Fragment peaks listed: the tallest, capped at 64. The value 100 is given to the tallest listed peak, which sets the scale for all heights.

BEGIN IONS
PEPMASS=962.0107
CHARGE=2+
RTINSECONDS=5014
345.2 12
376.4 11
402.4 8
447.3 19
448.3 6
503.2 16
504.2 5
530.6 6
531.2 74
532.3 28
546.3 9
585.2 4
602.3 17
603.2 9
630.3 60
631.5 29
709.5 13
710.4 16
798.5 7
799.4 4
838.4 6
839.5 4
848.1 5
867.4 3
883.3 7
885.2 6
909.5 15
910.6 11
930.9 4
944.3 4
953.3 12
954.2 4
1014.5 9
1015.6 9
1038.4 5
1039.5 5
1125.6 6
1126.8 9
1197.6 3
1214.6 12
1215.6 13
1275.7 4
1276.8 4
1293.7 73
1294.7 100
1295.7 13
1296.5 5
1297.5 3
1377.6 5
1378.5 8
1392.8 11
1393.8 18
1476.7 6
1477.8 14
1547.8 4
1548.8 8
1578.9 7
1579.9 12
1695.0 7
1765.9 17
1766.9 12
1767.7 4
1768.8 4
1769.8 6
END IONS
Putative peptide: [TMT6plex]-DGEVPASEAEYVAK[TMT6plex]
Conf.: near certain
Formula: C79[13C]8H137N17[15N]2O29
Calculated monoisotopic mass: 1922.0039 Da
Precursor mass error: +1.5 ppm
Share of listed intensity explained: 58%
Bonds covered: 10 of 13
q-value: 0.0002
Residues whose order the peaks leave open: G2-E3, P5-A6, S7-E8
Assignments:
345.2  b1
376.4  y1
447.3  y2
448.3  y2 isotope
503.2  a3
531.2  b3
532.3  b3 isotope
546.3  y3
602.3  a4
630.3  b4
631.5  b4 isotope
709.5  y4
798.5  b6
799.4  b6 isotope
838.4  y5
867.4  b7-18
909.5  y6
910.6  y6 isotope
953.3  p-18^2
1014.5  b8
1125.6  y8
1197.6  b10-17
1214.6  b10
1275.7  y10-18
1276.8  y10-17
1293.7  y10
1377.6  b11
1392.8  y11
1476.7  b12
1547.8  b13
1578.9  y13

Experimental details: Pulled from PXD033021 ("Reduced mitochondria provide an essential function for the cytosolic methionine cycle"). Biological source: Paratrimastix pyriformis. Sample conditions: material: cells; tmt channels: differential centrifugation subcellular fractions (LOPIT). Digestion protease: trypsin. Note that the data were acquired on Orbitrap Fusion with CID fragmentation. Fragment m/z values are accurate only to about 0.5.